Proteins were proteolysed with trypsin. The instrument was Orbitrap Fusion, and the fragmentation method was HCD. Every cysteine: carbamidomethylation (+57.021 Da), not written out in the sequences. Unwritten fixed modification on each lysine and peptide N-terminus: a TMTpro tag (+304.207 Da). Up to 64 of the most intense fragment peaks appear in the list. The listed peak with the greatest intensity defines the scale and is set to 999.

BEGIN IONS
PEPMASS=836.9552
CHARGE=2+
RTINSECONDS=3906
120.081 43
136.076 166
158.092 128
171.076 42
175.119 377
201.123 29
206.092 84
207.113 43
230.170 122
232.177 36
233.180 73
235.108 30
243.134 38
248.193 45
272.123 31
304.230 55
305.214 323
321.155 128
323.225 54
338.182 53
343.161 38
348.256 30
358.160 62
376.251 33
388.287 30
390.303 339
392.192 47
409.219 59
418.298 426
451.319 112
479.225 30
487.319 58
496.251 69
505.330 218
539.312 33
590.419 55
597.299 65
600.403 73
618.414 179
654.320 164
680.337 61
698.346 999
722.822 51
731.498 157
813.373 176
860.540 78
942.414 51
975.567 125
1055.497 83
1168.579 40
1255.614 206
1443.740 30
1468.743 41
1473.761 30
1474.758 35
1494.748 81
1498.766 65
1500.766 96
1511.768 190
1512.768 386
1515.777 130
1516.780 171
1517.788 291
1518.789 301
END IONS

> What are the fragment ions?
175.119 (y(1) +R), 338.182 (y(2) +Y), 409.219 (y(3) +A), 496.251 (y(4) +S), 597.299 (y(5) +T), 698.346 (y(6) +T), 813.373 (y(7) +D), 942.414 (y(8) +E), 1055.497 (y(9) +L), 1168.579 (y(10) +L), 1255.614 (y(11) +S), 418.298 (b(1) +I), 505.330 (b(2) +S), 618.414 (b(3) +L), 731.498 (b(4) +L), 860.540 (b(5) +E), 975.567 (b(6) +D), 158.092 (y(1)-NH3), 321.155 (y(2)-NH3), 392.192 (y(3)-NH3), 479.225 (y(4)-NH3), 680.337 (y(6)-H2O), 487.319 (b(2)-H2O), 600.403 (b(3)-H2O), 390.303 (a(1)), 590.419 (a(3)), 201.123 (internal-SL), 207.113 (internal-AY-CO), 235.108 (internal-AY), 243.134 (internal-LE), 358.160 (internal-LED), 136.076 (immonium Y), 305.214 (intact tag)

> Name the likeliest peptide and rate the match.
ISLLEDTTSAYR, probability 0.99

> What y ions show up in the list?
y1, y2, y3, y4, y5, y6, y7, y8, y9, y10 and y11.

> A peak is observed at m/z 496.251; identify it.
The ion y(4) gives the peak at m/z 496.251; it corresponds to the last 4 residues (SAYR), charge 1+.